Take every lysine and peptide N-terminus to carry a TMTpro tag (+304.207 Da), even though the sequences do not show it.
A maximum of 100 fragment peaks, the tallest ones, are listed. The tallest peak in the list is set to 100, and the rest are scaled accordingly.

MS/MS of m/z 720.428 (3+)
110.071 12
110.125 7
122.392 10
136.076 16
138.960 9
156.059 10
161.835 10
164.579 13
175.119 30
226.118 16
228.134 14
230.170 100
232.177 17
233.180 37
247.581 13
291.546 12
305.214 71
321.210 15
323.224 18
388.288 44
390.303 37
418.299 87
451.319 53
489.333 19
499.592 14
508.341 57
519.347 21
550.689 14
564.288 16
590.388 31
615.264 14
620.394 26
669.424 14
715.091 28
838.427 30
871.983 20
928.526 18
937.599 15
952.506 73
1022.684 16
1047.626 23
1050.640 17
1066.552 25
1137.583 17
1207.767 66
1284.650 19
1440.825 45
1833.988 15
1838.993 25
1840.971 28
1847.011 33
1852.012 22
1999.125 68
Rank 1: IATKANPW(diox)EGK
Assignment confidence: highly likely
Could also be: none found
PTMs: dioxidation on W8 | Formula: C79[13C]21H162N18[15N]6O27 | Monoisotopic mass: 2158.2568 Da | Matched intensity: 39% | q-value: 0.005 | From protein: Aflatoxin B1 aldehyde reductase member 2 (Akr7a2, Q8CG76) | Protein positions: 110-120 | Taxon: Mus musculus
Fragment annotation: 451.32 y1, 508.34 y2, 952.51 y5, 1066.55 y6, 1137.58 y7, 418.30 b1, 489.33 b2, 590.39 b3, 1022.68 b4, 1207.77 b6, 838.43 y4-NH3, 390.30 a1, 305.21 tag ion

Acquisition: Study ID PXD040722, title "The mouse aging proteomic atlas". The biological source of the sample is Mus musculus. Sample details: strain: C57BL/6J; genotype: wild type; mixed in run: ages 6, 15, 24 and 30 months. Protease: trypsin. Instrument for these spectra: Orbitrap Fusion Lumos.